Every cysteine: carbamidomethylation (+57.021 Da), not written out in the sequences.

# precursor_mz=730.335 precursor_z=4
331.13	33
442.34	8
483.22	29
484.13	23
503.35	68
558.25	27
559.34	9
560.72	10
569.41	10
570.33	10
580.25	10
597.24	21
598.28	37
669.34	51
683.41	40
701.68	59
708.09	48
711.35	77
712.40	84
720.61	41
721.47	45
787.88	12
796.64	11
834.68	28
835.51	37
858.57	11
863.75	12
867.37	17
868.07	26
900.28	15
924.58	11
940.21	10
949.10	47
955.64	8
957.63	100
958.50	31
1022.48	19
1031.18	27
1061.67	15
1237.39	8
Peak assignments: 331.13 = y3, 558.25 = y5, 858.57 = y8, 560.72 = y10²⁺, 867.37 = y15²⁺, 949.10 = y16²⁺, 1061.67 = y18²⁺, 708.09 = y18³⁺, 796.64 = y20³⁺, 834.68 = y21³⁺, 669.34 = b6, 1022.48 = b9, 835.51 = b14²⁺, 900.28 = b15²⁺, 957.63 = b16²⁺, 1031.18 = b17²⁺, 787.88 = b20³⁺, 863.75 = b22³⁺, 442.34 = y4-NH3, 503.35 = y9²⁺ or b13³⁺, 559.34 = y5+i
Possible identities:
#1 N[Deamidated]GNMNHKPQYPHSYEDFKGDVQPSK, 70%
#2 NGNMN[Deamidated]HKPQYPHSYEDFKGDVQPSK, 10%
#3 NGN[Deamidated]MNHKPQYPHSYEDFKGDVQPSK, 10%
Same sequence; the site is what is uncertain.
Measured neutral mass: 2917.311 Da

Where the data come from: The sample comes from Arabidopsis thaliana. For digestion, trypsin was used. MS instrument: LTQ Orbitrap Velos. Low-resolution MS/MS; allow 0.5 m/z on fragment masses.